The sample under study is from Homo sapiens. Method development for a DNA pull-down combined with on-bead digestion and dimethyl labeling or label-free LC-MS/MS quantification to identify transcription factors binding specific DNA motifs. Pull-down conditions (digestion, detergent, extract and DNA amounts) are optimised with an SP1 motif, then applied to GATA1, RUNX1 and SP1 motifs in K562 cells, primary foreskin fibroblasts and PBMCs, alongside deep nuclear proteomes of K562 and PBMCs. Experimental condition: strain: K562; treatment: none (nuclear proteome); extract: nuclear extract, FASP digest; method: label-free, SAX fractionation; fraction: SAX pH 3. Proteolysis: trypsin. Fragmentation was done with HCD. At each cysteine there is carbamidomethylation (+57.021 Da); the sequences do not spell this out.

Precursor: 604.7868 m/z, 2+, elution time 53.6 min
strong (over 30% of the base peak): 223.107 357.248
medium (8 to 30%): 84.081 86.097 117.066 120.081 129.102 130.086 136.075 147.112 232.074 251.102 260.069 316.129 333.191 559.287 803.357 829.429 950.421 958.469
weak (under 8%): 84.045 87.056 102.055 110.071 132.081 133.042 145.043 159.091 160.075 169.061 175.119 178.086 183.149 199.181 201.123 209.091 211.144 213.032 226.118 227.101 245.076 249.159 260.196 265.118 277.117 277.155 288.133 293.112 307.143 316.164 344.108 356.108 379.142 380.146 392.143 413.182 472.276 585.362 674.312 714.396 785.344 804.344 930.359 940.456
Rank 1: SYEN(+0.98)ELDPLK
Assignment confidence: 99%
Molecular formula: C53H81N11O21; Error: -1.5 ppm; Matched intensity: 57%; Bonds covered: 8 of 9; Protein's organism: Homo sapiens; Observed mass: 1207.559 Da
Peak identities: 84.05 = imm. E-H2O, 84.08 = imm. K-NH3, 86.10 = imm. L/I, 102.06 = imm. E, 129.10 = y(1)-H2O, 130.09 = y(1)-NH3, 136.08 = imm. Y, 147.11 = y(1), 183.15 = internal PL-CO, 211.14 = internal PL, 223.11 = a(2), 245.08 = internal EN(+0.98), 251.10 = b(2), 260.20 = y(2), 265.12 = internal YE-CO, 293.11 = internal YE, 357.25 = y(3), 380.15 = b(3), 472.28 = y(4), 585.36 = y(5), 714.40 = y(6), 829.43 = y(7), 940.46 = y(8)-H2O, 958.47 = y(8)